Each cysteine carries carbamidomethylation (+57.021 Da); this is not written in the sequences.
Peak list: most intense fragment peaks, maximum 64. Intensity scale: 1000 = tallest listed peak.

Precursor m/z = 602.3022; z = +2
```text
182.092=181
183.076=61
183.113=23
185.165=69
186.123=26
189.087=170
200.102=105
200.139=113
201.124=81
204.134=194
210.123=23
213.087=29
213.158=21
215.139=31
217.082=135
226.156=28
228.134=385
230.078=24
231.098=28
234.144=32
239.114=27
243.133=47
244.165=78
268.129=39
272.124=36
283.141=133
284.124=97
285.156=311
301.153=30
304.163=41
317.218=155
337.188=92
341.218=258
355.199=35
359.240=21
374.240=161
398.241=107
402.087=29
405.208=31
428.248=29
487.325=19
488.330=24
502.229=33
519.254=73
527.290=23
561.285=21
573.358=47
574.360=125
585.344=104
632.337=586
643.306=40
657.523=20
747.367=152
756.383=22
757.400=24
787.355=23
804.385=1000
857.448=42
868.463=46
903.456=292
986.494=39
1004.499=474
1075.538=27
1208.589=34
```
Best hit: QATVGDINTER
Confidence in the match: firm, 99%
PTMs: none
Formula: C48H82N16O20
Precursor mass error: +0.6 ppm
Intensity explained: 60%
Bond coverage: 9 of 10
Protein match: Acyl-CoA-binding protein (DBI, P07108)
Position in protein: 34-44
Species: Homo sapiens
Order not shown by the fragments: E10-R11
Peak identities:
804.39: y7
632.34: y5
1004.50: y9
228.13: IN internal
903.46: y8
182.09: b2-H2O
747.37: y6
283.14: b3-H2O
200.14: IN-CO internal
200.10: b2
284.12: b3-NH3
201.12: TV internal
519.25: y4
183.08: b2-NH3
304.16: y2
986.49: y9-H2O
272.12: VGD internal
502.23: y4-NH3
405.21: y3
301.15: b3
213.09: TE-H2O internal
231.10: TE internal
1075.54: y10
183.11: TV-H2O internal
787.36: y7-NH3

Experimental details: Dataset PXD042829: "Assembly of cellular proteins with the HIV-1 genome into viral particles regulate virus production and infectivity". In terms of species, the sample is from Homo sapiens. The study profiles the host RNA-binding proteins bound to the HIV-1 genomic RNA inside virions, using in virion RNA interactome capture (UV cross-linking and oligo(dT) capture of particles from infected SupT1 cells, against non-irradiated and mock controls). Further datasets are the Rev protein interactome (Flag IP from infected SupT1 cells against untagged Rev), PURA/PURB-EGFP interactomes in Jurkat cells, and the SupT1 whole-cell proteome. The sample: strain: SupT1; material: whole-cell lysate; dataset: whole-cell proteome. Cleavage enzyme: trypsin. The instrument was Q Exactive. Note that fragments of known charge are reported as if singly charged.